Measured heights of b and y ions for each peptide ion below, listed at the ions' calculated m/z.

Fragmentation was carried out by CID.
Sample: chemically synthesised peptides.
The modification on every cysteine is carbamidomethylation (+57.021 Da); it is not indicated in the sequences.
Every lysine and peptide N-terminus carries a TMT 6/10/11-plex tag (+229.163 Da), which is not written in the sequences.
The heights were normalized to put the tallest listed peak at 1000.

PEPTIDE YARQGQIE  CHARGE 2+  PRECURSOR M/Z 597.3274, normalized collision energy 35
261.145 | 94 [y2]
365.696 | 94 [y6²⁺]
374.719 | 82 [b4²⁺]
389.203 | 24 [y3]
393.234 | 129 [b1]
403.230 | 106 [b5²⁺]
464.271 | 129 [b2]
467.259 | 1000 [b6²⁺]
523.801 | 917 [b7²⁺]
574.283 | 235 [y5]
620.372 | 106 [b3]
730.384 | 71 [y6]
748.430 | 12 [b4]
801.421 | 235 [y7]
805.452 | 24 [b5]
933.510 | 129 [b6]
1046.594 | 24 [b7]

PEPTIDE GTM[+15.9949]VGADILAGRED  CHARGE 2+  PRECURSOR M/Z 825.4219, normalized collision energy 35
287.192 | 20 [b1]
387.211 | 10 [y7²⁺]
388.239 | 60 [b2]
419.188 | 10 [y3]
476.210 | 50 [y4]
535.275 | 60 [b3]
547.247 | 70 [y5]
558.288 | 10 [y11²⁺]
631.806 | 20 [y12²⁺]
634.343 | 80 [b4]
660.331 | 100 [y6]
682.330 | 20 [y13²⁺]
691.365 | 60 [b5]
694.382 | 180 [b12²⁺]
758.903 | 920 [b13²⁺]
762.402 | 100 [b6]
773.415 | 1000 [y7]
877.429 | 480 [b7]
888.442 | 70 [y8]
959.479 | 30 [y9]
990.513 | 90 [b8]
1016.501 | 140 [y10]
1103.597 | 80 [b9]
1115.569 | 60 [y11]
1174.634 | 70 [b10]
1231.655 | 20 [b11]
1262.604 | 10 [y12]
1363.652 | 30 [y13]

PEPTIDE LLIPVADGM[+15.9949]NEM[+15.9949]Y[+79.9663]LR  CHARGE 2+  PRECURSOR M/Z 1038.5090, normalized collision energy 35
343.254 | 170 [b1]
456.338 | 430 [b2]
531.233 | 20 [y3]
569.422 | 1000 [b3]
620.722 | 30 [y9²⁺]
656.241 | 10 [y10²⁺]
666.475 | 20 [b4]
678.268 | 30 [y4]
705.775 | 10 [y11²⁺]
754.302 | 40 [y12²⁺]
765.544 | 150 [b5]
807.311 | 20 [y5]
810.844 | 30 [y13²⁺]
836.581 | 100 [b6]
867.386 | 20 [y14²⁺]
921.354 | 70 [y6]
951.608 | 810 [b7]
1008.629 | 470 [b8]
1068.389 | 30 [y7]
1125.410 | 590 [y8]
1155.665 | 40 [b9]
1240.437 | 60 [y9]
1269.707 | 30 [b10]
1311.474 | 80 [y10]
1398.750 | 50 [b11]
1410.543 | 80 [y11]
1507.596 | 590 [y12]
1545.785 | 20 [b12]
1620.680 | 70 [y13]
1733.764 | 40 [y14]
1901.899 | 30 [b14]

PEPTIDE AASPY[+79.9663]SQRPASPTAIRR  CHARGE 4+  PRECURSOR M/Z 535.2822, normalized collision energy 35
175.119 | 70 [y1]
258.174 | 20 [y4²⁺]
301.207 | 30 [b1]
331.220 | 20 [y2]
357.224 | 50 [y6²⁺]
372.244 | 60 [b2]
375.560 | 60 [y10³⁺]
400.741 | 50 [y7²⁺]
418.246 | 30 [y11³⁺]
436.259 | 30 [y8²⁺]
444.304 | 50 [y3]
447.257 | 30 [y12³⁺]
459.276 | 220 [b3]
484.785 | 260 [y9²⁺]
515.341 | 1000 [y4]
528.266 | 130 [y13³⁺]
556.329 | 70 [b4]
560.617 | 150 [y14³⁺]
562.836 | 20 [y10²⁺]
585.779 | 210 [b8²⁺]
589.628 | 90 [y15³⁺]
613.307 | 30 [y16³⁺]
616.389 | 30 [y5]
655.337 | 460 [b16³⁺]
669.824 | 70 [b10²⁺]
713.442 | 120 [y6]
761.866 | 20 [b12²⁺]
791.896 | 40 [y13²⁺]
799.359 | 40 [b5]
800.474 | 20 [y7]
812.390 | 20 [b13²⁺]
840.422 | 70 [y14²⁺]
847.909 | 10 [b14²⁺]
871.511 | 10 [y8]
883.939 | 30 [y15²⁺]
886.391 | 10 [b6]
904.451 | 20 [b15²⁺]
919.457 | 50 [y16²⁺]
1014.450 | 10 [b7]

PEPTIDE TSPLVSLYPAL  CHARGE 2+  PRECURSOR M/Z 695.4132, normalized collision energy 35
300.192 | 490 [y3]
463.255 | 150 [y4]
576.339 | 20 [y5]
628.387 | 20 [b4]
663.371 | 140 [y6]
727.455 | 120 [b5]
814.487 | 30 [b6]
927.571 | 190 [b7]
1090.635 | 1000 [b8]

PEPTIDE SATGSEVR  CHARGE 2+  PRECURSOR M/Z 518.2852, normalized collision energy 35
175.119 | 110 [y1]
274.187 | 790 [y2]
317.202 | 130 [b1]
360.188 | 40 [y7²⁺]
388.239 | 40 [b2]
403.230 | 30 [y3]
489.287 | 70 [b3]
490.262 | 40 [y4]
546.308 | 30 [b4]
547.283 | 40 [y5]
633.341 | 120 [b5]
648.331 | 40 [y6]
719.368 | 60 [y7]
762.383 | 1000 [b6]
861.452 | 150 [b7]

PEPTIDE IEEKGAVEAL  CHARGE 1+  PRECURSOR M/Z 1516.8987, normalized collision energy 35
472.297 | 30 [b2]
601.339 | 50 [b3]
916.567 | 140 [y7]
958.597 | 280 [b4]
1015.619 | 220 [b5]
1045.609 | 130 [y8]
1086.656 | 550 [b6]
1174.652 | 170 [y9]
1185.724 | 630 [b7]
1314.767 | 1000 [b8]
1385.804 | 730 [b9]